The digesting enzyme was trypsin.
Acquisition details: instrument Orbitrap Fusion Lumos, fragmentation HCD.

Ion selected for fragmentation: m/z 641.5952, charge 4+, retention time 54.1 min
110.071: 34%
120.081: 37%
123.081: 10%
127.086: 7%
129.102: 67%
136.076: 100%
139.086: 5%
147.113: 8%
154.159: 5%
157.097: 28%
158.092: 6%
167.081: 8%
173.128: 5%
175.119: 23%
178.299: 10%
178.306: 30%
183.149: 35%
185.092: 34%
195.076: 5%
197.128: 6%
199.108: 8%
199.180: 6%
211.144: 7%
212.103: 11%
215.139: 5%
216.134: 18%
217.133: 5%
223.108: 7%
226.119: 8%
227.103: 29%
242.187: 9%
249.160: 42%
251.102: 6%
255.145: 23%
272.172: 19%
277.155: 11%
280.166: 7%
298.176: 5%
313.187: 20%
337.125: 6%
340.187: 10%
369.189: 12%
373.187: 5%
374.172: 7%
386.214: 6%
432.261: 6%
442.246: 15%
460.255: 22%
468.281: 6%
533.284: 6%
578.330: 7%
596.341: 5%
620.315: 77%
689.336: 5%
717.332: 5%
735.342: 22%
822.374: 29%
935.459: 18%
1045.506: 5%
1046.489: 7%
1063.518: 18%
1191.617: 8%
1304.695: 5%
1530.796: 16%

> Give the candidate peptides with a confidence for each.
IYSPIPSKFPELKQLSN[Deamidated]SFNPR
Assignment confidence: 0.99

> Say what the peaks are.
immonium F: 120.08
immonium Y: 136.08
internal SP-28: 157.10
y1-17: 158.09
internal SP-18: 167.08
y1: 175.12
internal PI-28: 183.15
internal SP: 185.09
internal PE-28: 199.11
internal PI: 211.14
internal NP: 212.10
internal SK: 216.13
internal YS-28: 223.11
internal PE: 227.10
internal LK: 242.19
a2: 249.16
internal YS: 251.10
y2-17: 255.15
y2: 272.17
b2: 277.16
internal SPI-18: 280.17
internal SPI: 298.18
internal PSK: 313.19
internal PEL: 340.19
y3-17: 369.19
internal FPE: 374.17
y3: 386.21
internal PSKF: 460.26
internal PELK: 468.28
y4: 533.28
internal PELKQ: 596.34
y5: 620.32
y6-18: 717.33
y6: 735.34
y7: 822.37
y8: 935.46
y9-18: 1045.51
y9-17: 1046.49
y9: 1063.52
y10: 1191.62
y11: 1304.70
y13: 1530.80

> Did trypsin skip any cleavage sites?
2 found, after K8 and K13.

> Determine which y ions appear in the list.
y1, y2, y3, y4, y5, y6, y7, y8, y9, y10, y11 and y13.

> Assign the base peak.
The annotation at m/z 136.076 is immonium Y, which stands for the immonium ion of tyrosine.

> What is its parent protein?
Tyrosinase copper-binding domain-containing protein (O3P69_004987, A0AAW0UCQ1), residues 35 to 56.